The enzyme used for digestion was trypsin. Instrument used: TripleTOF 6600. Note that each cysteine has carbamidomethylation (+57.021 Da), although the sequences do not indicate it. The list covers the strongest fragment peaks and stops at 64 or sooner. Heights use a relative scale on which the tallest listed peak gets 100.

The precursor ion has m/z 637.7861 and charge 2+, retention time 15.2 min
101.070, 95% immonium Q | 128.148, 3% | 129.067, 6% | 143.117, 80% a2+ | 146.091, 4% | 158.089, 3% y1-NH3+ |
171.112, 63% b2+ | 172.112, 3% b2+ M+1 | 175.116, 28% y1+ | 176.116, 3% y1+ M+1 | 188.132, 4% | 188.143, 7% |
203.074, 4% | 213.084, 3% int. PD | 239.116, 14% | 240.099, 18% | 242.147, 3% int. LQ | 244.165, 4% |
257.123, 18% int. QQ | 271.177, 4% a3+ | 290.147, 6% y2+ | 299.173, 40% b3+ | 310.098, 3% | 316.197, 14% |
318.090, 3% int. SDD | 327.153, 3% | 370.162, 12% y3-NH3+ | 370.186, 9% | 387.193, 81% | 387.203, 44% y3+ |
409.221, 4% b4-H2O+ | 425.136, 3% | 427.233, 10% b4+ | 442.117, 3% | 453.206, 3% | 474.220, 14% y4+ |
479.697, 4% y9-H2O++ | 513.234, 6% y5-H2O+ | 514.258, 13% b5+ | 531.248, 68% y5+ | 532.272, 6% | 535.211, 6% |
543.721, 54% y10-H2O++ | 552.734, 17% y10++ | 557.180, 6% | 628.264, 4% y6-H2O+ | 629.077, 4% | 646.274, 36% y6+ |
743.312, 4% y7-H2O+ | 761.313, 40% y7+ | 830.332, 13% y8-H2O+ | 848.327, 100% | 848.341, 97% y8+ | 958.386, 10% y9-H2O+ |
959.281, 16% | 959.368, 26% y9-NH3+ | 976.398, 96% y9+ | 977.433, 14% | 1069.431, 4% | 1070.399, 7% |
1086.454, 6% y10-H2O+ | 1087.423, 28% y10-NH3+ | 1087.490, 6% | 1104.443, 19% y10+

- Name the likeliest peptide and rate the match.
  GLQQSDDGSPDR (secure)

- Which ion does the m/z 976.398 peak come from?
  At m/z 976.398: y9+, corresponding to the last 9 residues (QSDDGSPDR), charge 1+.